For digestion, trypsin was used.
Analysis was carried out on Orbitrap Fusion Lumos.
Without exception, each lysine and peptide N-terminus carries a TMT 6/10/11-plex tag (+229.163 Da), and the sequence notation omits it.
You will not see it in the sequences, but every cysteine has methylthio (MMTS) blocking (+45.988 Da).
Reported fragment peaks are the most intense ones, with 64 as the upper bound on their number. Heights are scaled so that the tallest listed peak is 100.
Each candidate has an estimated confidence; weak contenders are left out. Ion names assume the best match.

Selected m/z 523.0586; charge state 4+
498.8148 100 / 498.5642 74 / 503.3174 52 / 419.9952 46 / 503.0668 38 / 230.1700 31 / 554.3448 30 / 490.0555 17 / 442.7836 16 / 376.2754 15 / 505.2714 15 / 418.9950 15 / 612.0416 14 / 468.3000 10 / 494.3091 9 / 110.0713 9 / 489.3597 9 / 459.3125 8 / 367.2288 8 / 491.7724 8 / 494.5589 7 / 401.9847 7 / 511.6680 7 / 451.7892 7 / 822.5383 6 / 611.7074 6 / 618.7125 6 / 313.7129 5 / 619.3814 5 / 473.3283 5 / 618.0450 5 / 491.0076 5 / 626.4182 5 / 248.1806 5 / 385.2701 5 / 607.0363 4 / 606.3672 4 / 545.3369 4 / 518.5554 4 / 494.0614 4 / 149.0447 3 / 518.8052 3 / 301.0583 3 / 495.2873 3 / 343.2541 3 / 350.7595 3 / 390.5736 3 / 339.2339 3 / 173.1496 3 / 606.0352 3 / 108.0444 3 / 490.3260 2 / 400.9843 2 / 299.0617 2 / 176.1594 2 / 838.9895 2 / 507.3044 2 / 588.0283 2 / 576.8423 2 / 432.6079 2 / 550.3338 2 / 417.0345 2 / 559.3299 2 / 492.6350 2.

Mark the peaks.
376.2754 -> y1 +K; 489.3597 -> y2 +I; 626.4182 -> y3 +H; 313.7129 -> y3 2+; 822.5383 -> y5 +PV; 554.3448 -> y7 2+ +ER; 343.2541 -> b1 +L; 350.7595 -> b2 2+ +K; 491.7724 -> b4 2+ +S(ph)D; 545.3369 -> y7-H2O 2+; 385.2701 -> b3-H3PO4 2+; 442.7836 -> b4-H3PO4 2+; 507.3044 -> b5-H3PO4 2+; 498.5642 -> precursor-H3PO4 4+; 518.5554 -> precursor-H2O 4+; 518.8052 -> precursor-NH3 4+; 110.0713 -> H immonium; 230.1700 -> tag ion; 498.8148 -> precursor-H3PO4 4+ isotope

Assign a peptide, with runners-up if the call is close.
LKS(ph)DERPVHIK
Confidence: confident

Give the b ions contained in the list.
b1, b2 and b4.